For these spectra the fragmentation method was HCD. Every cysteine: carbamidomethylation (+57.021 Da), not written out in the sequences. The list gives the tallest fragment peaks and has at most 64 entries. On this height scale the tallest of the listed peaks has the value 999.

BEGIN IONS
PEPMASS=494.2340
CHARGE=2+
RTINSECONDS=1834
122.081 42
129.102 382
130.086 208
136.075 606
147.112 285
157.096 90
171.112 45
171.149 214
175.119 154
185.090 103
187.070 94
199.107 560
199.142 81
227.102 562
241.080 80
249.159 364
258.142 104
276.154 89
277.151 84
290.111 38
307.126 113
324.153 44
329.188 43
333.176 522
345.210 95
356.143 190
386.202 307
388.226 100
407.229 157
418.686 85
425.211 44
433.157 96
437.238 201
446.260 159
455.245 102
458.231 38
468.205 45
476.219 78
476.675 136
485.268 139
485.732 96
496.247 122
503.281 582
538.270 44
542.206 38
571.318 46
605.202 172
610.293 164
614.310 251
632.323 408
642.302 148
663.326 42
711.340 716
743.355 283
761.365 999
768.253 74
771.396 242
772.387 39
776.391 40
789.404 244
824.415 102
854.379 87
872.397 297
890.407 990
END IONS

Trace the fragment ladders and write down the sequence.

The precursor is at m/z 494.2340, its charge is 2+, and its neutral mass is 986.453 Da.

With water plus a proton (19.018) as the starting point, the y ladder from the C-terminus reads:
y1 147.112: +128.094 = K
y2 276.154: +129.042 = E
y3 333.176: +57.022 = G
y4 446.260: +113.084 = L/I
y5 503.281: +57.021 = G
y6 632.323: +129.042 = E
y7 761.365: +129.042 = E
y8 890.407: +129.042 = E
Final y -> MH+: 97.05 = P

b ions in order from the N-terminus, measured from a proton (1.007):
b2 227.102: +226.095 = a gap that may be E + P (this step gives no order)
b3 356.143: +129.041 = E
b? 542.206: +186.063 = a gap that may be W, or A + D, or E + G (this step gives no order)

Peptide match PEEEGLGEK; calc. mass 986.456 Da. The mass differences alone cannot distinguish L from I.

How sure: very strong, 99%
Peaks accounted for:
147.112  y1
276.154  y2
333.176  y3
446.260  y4
503.281  y5
632.323  y6
761.365  y7
890.407  y8
227.102  b2
356.143  b3
542.206  b5
129.102  y1-18
130.086  y1-17
258.142  y2-18
485.268  y5-18
614.310  y6-18
743.355  y7-18
872.397  y8-18
199.107  a2
171.112  int(GL)
187.070  int(EG)